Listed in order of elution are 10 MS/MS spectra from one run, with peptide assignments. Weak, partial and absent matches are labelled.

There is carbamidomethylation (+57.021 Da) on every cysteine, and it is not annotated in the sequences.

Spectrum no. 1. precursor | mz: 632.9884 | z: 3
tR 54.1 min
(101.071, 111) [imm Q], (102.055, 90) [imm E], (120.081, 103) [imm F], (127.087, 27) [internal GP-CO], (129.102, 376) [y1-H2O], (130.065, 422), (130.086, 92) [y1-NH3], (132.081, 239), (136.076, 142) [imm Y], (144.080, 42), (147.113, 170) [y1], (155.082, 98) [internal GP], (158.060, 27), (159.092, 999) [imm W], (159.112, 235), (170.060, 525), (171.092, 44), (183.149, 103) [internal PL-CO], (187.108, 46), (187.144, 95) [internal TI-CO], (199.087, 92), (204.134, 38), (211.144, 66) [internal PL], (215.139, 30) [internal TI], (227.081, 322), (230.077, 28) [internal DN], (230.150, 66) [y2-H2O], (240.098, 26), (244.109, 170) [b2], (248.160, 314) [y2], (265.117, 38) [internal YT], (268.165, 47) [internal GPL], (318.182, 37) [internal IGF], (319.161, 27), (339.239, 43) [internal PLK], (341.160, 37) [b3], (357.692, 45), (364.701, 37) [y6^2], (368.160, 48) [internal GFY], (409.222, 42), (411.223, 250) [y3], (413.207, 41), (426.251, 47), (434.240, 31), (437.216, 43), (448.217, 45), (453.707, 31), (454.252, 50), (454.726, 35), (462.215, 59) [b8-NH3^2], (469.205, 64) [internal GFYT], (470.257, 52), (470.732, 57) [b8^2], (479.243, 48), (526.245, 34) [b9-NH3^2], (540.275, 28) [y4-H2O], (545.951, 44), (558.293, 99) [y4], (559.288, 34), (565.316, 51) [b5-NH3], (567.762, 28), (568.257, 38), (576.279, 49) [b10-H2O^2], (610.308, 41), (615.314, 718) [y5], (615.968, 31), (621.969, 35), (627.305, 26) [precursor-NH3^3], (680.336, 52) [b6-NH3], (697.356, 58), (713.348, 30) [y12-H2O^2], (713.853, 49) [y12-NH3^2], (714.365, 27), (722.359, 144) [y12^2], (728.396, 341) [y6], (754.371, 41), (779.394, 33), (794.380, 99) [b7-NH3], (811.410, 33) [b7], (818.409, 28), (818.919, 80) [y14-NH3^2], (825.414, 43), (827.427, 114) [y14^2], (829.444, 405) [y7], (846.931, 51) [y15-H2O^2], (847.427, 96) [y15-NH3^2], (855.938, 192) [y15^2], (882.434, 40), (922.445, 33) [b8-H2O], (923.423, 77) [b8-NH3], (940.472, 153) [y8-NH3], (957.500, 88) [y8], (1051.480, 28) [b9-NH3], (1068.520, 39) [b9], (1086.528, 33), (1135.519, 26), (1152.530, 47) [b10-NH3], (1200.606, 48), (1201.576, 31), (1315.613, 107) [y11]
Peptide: WGPLKDNEQTIGFYTK (prob. 99%)
Molecular formula: C88H129N21O26
Source protein: Mitogen-activated protein kinase kinase kinase 5 (MAP3K5, Q99683)
Location: 770-785

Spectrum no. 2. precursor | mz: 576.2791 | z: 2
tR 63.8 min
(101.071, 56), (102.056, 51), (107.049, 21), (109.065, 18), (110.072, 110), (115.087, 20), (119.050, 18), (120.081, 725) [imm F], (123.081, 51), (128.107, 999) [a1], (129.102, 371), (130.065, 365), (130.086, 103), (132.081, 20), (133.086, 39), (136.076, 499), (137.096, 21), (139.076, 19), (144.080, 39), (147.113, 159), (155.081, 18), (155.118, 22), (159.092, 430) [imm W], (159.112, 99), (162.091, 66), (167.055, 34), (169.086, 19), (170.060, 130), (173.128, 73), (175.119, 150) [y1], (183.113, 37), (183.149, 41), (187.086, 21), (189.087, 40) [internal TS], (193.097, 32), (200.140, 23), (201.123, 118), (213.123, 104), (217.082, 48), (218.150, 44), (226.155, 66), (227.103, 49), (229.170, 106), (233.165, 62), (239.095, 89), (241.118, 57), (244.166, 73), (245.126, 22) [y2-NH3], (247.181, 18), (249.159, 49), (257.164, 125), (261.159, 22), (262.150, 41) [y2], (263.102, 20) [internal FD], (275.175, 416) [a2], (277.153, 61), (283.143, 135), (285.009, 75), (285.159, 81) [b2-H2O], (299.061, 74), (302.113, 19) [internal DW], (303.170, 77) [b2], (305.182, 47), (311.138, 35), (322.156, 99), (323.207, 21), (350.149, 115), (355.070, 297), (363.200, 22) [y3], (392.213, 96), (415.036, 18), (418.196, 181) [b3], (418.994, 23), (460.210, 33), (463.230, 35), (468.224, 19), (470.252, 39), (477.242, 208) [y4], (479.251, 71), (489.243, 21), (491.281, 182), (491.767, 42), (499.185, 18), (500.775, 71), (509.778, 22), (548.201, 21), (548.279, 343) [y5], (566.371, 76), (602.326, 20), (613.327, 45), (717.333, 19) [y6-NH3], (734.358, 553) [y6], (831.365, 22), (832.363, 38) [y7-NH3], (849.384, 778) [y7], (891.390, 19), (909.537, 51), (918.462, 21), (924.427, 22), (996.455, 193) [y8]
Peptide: [Acetyl]-LFDWANTSR (prob. 99%)
Molecular formula: C52H74N14O16

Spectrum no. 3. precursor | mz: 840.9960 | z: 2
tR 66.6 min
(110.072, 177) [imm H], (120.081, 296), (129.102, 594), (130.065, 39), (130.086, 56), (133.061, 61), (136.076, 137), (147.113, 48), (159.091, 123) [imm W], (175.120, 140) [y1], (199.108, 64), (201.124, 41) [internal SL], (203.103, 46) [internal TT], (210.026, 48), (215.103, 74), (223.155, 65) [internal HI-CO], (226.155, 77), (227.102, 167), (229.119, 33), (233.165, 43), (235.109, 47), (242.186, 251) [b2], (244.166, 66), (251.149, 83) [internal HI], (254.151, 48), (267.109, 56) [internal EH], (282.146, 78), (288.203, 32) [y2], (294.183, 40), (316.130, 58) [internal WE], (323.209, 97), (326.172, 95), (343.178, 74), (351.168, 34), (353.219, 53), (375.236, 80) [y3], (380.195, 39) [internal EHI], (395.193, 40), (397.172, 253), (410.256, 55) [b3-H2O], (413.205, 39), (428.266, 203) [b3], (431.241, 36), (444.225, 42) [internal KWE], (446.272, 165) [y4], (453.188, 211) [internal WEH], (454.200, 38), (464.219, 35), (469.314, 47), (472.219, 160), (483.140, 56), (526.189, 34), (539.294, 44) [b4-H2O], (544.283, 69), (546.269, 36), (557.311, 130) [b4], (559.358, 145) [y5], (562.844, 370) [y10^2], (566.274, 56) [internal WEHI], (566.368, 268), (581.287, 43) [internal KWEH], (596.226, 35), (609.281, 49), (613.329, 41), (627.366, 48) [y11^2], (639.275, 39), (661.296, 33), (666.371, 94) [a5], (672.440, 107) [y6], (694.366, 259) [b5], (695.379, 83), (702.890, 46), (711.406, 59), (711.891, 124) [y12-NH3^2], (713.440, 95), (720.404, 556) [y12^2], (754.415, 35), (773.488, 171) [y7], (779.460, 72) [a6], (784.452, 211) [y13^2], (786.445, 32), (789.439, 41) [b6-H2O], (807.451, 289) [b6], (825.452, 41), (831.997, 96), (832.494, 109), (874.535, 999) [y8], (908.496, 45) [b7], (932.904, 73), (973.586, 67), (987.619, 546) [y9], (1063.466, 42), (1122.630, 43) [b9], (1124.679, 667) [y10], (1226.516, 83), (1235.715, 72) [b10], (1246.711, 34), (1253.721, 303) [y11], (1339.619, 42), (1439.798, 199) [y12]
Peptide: LKWEHITTLIASLR (prob. 99%)
Molecular formula: C78H129N21O20
Source protein: Mitogen-activated protein kinase kinase kinase 5 (MAP3K5, Q99683)
Location: 1082-1095

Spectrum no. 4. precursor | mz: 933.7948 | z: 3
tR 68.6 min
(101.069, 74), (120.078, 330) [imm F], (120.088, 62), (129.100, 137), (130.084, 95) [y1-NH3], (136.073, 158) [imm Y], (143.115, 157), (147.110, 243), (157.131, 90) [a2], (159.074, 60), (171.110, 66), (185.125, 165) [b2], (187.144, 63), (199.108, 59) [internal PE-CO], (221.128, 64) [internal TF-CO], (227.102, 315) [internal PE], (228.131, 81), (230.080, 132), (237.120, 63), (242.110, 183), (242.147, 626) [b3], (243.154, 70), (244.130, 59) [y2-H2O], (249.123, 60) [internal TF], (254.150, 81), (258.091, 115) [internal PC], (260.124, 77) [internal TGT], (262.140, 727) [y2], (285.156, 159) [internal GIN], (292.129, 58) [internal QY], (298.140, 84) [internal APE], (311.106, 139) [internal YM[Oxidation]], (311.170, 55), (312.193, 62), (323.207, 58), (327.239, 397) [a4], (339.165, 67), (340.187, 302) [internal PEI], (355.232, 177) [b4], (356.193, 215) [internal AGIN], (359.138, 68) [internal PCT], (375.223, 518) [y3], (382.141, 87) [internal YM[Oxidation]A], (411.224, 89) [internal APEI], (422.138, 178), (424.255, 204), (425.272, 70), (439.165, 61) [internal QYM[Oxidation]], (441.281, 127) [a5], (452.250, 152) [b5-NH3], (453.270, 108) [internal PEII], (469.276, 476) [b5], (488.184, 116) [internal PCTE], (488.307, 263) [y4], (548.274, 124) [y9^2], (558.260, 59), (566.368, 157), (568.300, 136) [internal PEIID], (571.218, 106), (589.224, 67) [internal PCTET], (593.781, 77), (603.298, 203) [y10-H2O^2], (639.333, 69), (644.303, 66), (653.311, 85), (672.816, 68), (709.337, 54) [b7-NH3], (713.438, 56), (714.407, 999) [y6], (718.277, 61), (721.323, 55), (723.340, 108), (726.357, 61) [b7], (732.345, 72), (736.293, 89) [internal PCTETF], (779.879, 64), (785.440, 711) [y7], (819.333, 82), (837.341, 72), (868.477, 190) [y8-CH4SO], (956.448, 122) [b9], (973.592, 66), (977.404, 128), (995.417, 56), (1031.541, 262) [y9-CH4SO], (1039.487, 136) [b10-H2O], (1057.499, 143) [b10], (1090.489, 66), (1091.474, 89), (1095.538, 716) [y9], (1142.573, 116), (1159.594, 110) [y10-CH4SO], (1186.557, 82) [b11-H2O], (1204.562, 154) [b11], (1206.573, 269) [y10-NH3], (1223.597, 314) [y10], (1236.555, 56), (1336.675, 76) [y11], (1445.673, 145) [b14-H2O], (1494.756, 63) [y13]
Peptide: LAGINPCTETFTGTLQYM[Oxidation]APEIIDK (prob. 99%)
Molecular formula: C123H195N29O41S2
Source protein: Mitogen-activated protein kinase kinase kinase 5 (MAP3K5, Q99683)
Location: 829-853

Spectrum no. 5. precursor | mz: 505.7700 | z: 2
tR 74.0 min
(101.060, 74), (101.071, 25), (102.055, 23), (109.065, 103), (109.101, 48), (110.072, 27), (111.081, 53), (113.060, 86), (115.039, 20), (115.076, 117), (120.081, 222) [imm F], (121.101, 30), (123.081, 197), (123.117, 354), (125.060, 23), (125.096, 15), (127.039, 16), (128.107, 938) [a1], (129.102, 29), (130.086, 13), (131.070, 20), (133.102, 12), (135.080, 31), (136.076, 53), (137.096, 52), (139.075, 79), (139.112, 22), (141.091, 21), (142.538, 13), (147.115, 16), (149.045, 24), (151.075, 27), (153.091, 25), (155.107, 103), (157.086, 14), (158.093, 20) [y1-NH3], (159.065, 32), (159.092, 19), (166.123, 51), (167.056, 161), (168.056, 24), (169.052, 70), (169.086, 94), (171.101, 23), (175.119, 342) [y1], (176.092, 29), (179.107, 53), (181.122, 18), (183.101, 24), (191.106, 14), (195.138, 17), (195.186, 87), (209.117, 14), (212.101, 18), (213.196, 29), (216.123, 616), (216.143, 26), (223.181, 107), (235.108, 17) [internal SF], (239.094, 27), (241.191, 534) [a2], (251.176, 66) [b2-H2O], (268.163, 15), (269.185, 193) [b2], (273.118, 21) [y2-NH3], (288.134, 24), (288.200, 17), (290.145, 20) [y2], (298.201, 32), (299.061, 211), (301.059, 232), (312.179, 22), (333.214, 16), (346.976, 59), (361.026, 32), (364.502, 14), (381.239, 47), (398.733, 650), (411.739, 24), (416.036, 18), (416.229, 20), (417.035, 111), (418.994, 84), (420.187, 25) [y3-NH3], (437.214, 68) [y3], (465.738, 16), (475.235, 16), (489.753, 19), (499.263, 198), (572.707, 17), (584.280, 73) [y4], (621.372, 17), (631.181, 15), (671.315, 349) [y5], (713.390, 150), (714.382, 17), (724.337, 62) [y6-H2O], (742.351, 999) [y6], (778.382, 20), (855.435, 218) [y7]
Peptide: [Acetyl]-LLASFFDR (prob. 99%)
Molecular formula: C48H71N11O13
Source protein: Nucleus accumbens-associated protein 1 (NACC1, Q96RE7)
Location: 402-409

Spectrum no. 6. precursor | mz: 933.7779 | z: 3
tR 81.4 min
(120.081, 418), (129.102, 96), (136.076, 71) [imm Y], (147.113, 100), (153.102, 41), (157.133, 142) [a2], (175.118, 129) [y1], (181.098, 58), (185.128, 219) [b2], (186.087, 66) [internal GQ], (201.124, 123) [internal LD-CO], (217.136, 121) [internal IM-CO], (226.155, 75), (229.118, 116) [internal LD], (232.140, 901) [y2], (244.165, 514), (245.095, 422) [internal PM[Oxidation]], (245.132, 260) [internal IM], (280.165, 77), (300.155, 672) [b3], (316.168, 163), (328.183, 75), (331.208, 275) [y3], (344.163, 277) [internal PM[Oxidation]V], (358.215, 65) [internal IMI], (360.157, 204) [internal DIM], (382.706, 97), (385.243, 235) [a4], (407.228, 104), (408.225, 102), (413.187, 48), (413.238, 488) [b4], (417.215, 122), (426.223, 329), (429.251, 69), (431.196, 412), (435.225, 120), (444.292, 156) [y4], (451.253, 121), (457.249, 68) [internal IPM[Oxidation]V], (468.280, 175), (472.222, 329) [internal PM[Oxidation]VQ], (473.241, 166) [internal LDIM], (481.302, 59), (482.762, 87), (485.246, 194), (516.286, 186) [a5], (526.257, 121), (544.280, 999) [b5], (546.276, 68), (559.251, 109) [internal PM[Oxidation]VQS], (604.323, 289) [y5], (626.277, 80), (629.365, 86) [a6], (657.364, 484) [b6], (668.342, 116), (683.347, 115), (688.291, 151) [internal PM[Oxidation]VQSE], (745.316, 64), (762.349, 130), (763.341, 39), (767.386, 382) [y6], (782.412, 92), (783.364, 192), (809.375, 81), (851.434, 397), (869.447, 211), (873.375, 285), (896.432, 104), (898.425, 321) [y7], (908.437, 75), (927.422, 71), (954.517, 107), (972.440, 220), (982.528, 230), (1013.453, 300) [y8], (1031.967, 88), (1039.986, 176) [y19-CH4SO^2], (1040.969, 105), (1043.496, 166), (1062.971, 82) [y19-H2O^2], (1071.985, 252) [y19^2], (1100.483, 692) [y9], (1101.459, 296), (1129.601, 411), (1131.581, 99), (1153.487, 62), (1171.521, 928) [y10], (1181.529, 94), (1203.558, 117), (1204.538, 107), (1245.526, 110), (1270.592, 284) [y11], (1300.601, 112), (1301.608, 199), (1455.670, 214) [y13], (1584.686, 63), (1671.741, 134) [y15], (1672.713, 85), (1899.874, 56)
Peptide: ALDIMIPM[Oxidation]VQSEGQVASDMYCLVGR (prob. 99%)
Molecular formula: C118H195N31O39S4
Source protein: Mitogen-activated protein kinase kinase kinase 5 (MAP3K5, Q99683)
Location: 371-395

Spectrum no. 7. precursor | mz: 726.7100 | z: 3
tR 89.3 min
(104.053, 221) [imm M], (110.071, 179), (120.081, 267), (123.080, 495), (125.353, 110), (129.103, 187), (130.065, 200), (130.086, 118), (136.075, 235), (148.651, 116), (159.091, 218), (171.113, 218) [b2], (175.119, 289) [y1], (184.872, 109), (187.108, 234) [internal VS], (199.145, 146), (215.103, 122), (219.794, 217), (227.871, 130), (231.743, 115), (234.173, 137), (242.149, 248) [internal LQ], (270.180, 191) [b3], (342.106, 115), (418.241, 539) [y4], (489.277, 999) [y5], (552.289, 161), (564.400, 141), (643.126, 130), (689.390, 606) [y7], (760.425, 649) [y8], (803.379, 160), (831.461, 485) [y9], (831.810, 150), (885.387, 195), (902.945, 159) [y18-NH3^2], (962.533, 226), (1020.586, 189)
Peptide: GLVSTLQSATEQ[Deamidated]MAATVAGSVR (prob. 35%) or GLVSTLQ[Deamidated]SATEQMAATVAGSVR (prob. 35%) or GLVSTLQSATEQMAATVAGSVR with an M+1 precursor (prob. 15%)
Source protein: Enhancer of mRNA-decapping protein 4 (EDC4, Q6P2E9)
Location: 1176-1197

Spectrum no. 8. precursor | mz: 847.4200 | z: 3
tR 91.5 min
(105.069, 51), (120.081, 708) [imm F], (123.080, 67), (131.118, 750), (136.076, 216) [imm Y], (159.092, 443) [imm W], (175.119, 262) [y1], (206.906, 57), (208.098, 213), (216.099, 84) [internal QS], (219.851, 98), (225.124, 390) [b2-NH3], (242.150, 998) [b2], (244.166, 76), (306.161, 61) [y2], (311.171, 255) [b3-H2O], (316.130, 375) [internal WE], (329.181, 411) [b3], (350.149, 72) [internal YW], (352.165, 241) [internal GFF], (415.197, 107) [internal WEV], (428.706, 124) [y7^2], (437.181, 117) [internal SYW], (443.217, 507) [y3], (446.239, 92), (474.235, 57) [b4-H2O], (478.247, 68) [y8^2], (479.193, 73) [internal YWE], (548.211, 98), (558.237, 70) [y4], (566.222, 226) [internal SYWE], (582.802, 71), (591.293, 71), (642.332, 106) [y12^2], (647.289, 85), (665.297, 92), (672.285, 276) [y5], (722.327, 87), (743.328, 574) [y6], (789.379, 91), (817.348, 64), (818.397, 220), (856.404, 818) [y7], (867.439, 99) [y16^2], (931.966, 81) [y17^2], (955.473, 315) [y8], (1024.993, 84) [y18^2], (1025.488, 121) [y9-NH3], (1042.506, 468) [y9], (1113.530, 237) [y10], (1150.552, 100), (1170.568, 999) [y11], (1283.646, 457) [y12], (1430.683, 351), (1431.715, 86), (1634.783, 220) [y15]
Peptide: LQSYWEVGFFLGASVLANDHMR (prob. 99%)
Molecular formula: C117H170N30O32S
Source protein: Mitogen-activated protein kinase kinase kinase 5 (MAP3K5, Q99683)
Location: 472-493

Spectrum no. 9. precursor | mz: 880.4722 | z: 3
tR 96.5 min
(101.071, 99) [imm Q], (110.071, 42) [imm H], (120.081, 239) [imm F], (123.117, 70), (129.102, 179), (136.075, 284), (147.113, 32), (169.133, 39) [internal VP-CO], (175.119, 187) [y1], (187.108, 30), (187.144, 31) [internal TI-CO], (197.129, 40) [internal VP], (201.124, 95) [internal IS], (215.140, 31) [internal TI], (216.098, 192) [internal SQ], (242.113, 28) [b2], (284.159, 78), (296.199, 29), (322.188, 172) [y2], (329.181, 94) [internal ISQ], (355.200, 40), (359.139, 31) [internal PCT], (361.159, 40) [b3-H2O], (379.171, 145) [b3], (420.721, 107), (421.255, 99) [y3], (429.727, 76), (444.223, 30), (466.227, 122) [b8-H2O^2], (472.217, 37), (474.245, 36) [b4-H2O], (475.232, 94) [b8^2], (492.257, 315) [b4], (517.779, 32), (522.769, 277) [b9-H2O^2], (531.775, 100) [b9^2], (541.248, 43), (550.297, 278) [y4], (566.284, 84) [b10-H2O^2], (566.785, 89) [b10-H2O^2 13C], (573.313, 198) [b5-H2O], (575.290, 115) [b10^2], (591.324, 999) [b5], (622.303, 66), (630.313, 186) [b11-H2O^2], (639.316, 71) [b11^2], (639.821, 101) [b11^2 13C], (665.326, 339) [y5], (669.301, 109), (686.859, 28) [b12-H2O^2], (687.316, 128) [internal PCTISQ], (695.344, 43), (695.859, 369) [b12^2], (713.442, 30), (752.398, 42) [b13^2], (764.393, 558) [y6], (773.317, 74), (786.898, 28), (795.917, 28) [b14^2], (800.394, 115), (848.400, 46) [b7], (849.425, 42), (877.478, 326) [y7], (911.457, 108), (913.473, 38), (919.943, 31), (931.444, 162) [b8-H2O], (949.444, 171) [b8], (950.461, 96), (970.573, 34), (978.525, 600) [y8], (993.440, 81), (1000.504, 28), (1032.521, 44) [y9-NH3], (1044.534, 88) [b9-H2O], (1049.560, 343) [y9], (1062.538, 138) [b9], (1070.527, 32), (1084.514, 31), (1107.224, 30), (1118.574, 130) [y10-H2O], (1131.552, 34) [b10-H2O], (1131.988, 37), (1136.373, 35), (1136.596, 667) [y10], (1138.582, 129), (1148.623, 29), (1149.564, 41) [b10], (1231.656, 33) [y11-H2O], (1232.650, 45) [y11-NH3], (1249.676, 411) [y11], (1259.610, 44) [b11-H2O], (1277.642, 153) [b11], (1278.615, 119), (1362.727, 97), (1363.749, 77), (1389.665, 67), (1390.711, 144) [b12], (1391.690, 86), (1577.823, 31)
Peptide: [Acetyl]-AQHIVPCTISQLLSATLVDEVFR (prob. 99%)
Molecular formula: C117H191N31O36S
Source protein: Replication protein A 32 kDa subunit (RPA2, P15927)
Location: 43-65

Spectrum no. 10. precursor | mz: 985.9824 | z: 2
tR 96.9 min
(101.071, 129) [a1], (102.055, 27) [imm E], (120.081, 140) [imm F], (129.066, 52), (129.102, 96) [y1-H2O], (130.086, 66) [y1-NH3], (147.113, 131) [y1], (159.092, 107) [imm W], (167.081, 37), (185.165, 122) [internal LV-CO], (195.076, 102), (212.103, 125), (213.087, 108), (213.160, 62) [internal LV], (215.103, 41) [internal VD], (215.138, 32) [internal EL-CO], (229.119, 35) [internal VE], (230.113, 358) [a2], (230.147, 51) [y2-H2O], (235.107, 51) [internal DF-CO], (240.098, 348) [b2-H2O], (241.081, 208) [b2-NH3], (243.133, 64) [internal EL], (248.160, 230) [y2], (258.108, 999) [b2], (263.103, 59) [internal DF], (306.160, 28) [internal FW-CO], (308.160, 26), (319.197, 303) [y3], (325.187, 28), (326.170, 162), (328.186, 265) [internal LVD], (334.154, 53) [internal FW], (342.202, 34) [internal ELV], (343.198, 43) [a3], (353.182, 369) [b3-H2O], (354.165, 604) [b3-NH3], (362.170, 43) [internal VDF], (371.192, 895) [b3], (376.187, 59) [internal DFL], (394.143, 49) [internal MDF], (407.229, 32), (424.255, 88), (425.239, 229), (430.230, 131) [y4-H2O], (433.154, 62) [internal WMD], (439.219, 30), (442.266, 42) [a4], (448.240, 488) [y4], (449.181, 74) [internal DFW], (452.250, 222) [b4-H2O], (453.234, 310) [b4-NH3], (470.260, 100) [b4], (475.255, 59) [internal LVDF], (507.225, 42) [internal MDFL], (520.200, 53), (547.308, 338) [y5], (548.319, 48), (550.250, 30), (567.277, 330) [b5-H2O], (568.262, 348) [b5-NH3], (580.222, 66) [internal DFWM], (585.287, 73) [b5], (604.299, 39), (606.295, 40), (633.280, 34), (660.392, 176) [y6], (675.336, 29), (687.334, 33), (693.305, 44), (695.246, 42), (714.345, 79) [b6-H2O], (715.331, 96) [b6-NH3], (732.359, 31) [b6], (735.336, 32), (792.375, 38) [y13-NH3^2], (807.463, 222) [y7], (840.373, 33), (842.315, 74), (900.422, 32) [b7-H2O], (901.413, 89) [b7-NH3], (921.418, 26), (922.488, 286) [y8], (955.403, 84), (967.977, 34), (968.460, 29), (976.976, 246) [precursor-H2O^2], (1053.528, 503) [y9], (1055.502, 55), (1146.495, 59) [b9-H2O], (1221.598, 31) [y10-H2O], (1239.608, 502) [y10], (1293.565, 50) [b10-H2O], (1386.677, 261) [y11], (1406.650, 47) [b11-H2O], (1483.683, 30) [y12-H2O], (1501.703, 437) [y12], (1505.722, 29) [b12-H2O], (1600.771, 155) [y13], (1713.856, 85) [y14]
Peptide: QELVDFWMDFLVEATK (prob. 99%)
Molecular formula: C92H135N19O27S
Source protein: Mitogen-activated protein kinase kinase kinase 5 (MAP3K5, Q99683)
Location: 536-551

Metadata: The analysed material came from Homo sapiens. Sample details: tag: FLAG. The protein sample was treated with trypsin for digestion. The fragmentation method was HCD.